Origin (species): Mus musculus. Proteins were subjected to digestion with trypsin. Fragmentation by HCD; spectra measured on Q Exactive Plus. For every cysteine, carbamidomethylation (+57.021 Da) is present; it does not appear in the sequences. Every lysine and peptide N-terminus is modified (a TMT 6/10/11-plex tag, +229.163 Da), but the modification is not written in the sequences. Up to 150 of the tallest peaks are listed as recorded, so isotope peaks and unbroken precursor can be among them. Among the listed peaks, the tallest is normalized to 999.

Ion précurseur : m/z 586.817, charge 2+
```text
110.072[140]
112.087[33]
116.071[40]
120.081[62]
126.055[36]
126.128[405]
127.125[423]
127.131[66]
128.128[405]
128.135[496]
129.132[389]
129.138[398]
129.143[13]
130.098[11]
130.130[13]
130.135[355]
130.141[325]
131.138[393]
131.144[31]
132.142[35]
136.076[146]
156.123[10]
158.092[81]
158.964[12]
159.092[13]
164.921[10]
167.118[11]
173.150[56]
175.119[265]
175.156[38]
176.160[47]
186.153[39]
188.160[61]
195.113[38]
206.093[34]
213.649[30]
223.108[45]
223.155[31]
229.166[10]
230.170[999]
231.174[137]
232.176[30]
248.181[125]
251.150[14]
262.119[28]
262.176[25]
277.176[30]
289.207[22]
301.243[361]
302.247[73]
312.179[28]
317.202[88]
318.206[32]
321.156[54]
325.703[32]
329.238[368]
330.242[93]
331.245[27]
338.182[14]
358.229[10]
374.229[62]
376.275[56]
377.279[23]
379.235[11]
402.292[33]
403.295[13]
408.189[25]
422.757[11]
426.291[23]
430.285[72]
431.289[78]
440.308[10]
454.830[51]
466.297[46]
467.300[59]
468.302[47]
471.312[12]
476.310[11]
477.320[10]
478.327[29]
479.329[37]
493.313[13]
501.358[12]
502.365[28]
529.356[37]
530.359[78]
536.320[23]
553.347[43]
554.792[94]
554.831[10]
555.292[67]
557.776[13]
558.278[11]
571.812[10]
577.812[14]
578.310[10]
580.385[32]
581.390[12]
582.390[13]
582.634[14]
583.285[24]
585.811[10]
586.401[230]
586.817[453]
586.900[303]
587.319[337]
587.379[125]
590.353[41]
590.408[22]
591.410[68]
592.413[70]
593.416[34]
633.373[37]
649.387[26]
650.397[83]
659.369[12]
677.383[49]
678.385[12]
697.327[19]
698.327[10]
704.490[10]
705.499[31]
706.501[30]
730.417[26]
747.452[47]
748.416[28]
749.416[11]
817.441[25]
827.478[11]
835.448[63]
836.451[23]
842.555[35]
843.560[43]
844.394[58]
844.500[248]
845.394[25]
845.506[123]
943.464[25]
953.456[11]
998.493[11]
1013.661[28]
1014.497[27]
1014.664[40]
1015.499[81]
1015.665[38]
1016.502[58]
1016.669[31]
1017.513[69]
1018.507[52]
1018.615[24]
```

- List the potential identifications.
  VFNSASYR 99%

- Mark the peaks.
  - 230.170: tag ion
- 128.135: tag reporter
- 586.817: precursor++
- 127.125: tag reporter
- 128.128: tag reporter
- 126.128: tag reporter
- 129.138: tag reporter
- 131.138: tag reporter
- 129.132: tag reporter
- 329.238: b1+
- 301.243: a1+
- 130.135: tag reporter
- 587.319: precursor++ isotope
- 130.141: tag reporter
- 175.119: y1+
- 136.076: Y immonium
- 231.174: tag ion isotope
- 330.242: b1+ isotope
- 158.092: y1-NH3+
- 302.247: a1+ isotope
- 127.131: tag reporter
- 835.448: b6+
- 120.081: F immonium
- 844.394: y7+
- 321.156: y2-NH3+
- 677.383: b4+
- 590.353: b3+
- 132.142: tag reporter isotope
- 112.087: R-NH3 immonium
- 131.144: tag reporter
- 232.176: tag ion 2nd isotope
- 748.416: b5+
- 331.245: b1+ 2nd isotope
- 730.417: b5-H2O+
- 649.387: a4+
- 408.189: y3-NH3+
- 817.441: b6-H2O+
- 845.394: y7+ isotope
- 583.285: y5+
- 836.451: b6+ isotope
- 697.327: y6+
- 338.182: y2+
- 577.812: precursor-H2O++
- 130.130: tag reporter
- 129.143: tag reporter
- 659.369: b4-H2O+
- 678.385: b4+ isotope
- 749.416: b5+ isotope
- 476.310: b2+
- 698.327: y6+ isotope
- 578.310: precursor-H2O++ isotope